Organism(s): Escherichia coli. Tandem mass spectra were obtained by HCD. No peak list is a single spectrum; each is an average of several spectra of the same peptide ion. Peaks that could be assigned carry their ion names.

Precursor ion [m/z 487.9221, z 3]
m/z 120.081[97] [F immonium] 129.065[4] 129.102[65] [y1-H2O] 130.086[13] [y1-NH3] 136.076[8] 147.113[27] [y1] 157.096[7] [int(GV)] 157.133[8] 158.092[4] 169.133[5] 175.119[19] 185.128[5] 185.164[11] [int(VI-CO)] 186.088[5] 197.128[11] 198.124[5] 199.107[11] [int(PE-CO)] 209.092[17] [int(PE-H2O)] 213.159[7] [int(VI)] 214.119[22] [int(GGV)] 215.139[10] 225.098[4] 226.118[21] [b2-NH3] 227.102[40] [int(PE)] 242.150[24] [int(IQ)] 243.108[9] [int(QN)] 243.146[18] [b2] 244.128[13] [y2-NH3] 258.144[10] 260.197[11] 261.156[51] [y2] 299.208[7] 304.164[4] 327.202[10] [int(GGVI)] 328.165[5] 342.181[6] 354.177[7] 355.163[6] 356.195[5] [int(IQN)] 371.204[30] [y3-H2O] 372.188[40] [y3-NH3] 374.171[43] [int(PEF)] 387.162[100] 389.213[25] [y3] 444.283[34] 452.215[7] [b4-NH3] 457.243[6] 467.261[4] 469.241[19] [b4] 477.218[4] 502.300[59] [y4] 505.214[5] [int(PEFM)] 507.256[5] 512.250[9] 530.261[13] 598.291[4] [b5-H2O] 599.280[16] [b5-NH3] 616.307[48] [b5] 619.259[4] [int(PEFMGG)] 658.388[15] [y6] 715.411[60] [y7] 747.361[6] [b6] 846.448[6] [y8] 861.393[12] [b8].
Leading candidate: NKPEFMGGVIQNK
ID confidence: high
Molecular formula: C64H104N18O19S
Calculated mass: 1460.7446 Da
Share of listed intensity explained: 73%
Source protein: Quinone reductase (chrR, P0AGE6)